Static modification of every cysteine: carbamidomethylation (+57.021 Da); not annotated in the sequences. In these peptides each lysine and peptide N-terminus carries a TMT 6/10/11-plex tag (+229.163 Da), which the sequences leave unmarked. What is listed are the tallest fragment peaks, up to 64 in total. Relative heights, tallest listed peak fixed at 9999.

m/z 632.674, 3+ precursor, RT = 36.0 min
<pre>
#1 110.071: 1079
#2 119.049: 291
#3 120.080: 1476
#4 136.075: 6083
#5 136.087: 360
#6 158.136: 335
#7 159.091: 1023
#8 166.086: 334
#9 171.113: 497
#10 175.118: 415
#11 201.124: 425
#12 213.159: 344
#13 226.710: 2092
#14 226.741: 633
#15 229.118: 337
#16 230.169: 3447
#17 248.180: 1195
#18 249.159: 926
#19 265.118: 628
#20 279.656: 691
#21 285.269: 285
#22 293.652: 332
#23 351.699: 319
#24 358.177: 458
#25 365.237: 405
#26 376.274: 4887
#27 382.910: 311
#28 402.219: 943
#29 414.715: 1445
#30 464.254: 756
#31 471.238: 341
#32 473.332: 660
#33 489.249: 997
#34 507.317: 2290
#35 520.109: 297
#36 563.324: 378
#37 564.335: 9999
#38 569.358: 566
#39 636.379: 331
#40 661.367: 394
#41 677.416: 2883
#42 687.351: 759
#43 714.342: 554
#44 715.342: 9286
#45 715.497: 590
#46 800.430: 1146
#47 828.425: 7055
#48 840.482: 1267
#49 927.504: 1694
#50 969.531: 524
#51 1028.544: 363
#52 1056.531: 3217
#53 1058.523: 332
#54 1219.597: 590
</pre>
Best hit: GDSPELVEYIGMK, confident, 99%
Chemical formula: C79[13C]8H140N16[15N]2O26S
Theoretical neutral mass: 1895.0116 Da
Intensity explained: 75%
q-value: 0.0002
Observed mass: 1895.000 Da
Order not fixed by the main ion series: G1-D2, P4-E5
Fragment annotation:
immonium Y: 136.075
internal-IG: 171.113
internal-VE-28: 201.124
internal-LV: 213.159
internal-VE: 229.118
tag ion: 230.169
y1: 376.274
b2: 402.219
b3-18: 471.238
b3: 489.249
y2: 507.317
y3: 564.335
y4: 677.416
a5: 687.351
b5: 715.342
a6: 800.430
b6: 828.425
y5: 840.482
b7: 927.504
y6: 969.531
a8: 1028.544
b8: 1056.531
b9: 1219.597

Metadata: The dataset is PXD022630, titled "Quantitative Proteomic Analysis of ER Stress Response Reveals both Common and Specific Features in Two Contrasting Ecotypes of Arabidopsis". Origin (species): Arabidopsis thaliana. The enzyme used for digestion was trypsin. Fragmentation was carried out by HCD, with Q Exactive as the instrument.